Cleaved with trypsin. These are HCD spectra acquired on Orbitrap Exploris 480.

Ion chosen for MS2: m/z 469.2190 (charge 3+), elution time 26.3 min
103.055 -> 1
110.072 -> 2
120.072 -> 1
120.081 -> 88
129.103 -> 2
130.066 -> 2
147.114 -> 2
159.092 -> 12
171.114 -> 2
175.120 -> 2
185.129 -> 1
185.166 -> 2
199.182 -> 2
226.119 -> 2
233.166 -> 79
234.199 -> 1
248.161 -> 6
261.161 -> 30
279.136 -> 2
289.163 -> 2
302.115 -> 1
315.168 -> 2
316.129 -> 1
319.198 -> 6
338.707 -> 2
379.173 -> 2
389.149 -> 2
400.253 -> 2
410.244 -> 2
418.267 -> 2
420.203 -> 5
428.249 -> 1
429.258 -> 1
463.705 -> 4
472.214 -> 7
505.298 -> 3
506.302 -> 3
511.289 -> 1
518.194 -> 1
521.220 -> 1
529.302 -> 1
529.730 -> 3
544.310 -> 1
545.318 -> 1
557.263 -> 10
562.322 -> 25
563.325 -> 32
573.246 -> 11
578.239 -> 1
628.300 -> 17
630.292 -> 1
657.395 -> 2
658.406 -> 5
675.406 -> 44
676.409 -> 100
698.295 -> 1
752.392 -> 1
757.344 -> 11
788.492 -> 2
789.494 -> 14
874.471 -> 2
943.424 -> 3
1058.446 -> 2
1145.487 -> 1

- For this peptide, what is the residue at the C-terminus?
  Arginine, i.e. R.

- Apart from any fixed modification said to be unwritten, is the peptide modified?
  No modification to report.

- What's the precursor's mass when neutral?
  Subtract 1.00728 from the m/z and multiply the result by 3: 1404.635 Da.

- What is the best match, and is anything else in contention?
  * FLSDWEAHMNR	0.99

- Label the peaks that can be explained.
  110.072 is immonium H | 120.081 is immonium F | 159.092 is immonium W | 175.120 is y1 | 233.166 is a2 | 261.161 is b2 | 279.136 is y4^2 | 289.163 is y2 | 302.115 is internal-DW | 316.129 is internal-WE | 379.173 is y6^2 | 389.149 is internal-SDW | 420.203 is y3 | 463.705 is y7-17^2 | 472.214 is y7^2 | 518.194 is internal-SDWE | 521.220 is y8-17^2 | 529.730 is y8^2 | 557.263 is y4 | 573.246 is y9^2 | 628.300 is y5 | 757.344 is y6 | 943.424 is y7 | 1058.446 is y8 | 1145.487 is y9
Probably co-isolated: FLLGSVATK, 2+, precursor 468.28. Ions: 147.114 is y1 | 248.161 is y2 | 319.198 is y3 | 418.267 is y4 | 505.298 is y5 | 562.322 is y6 | 675.406 is y7 | 788.492 is y8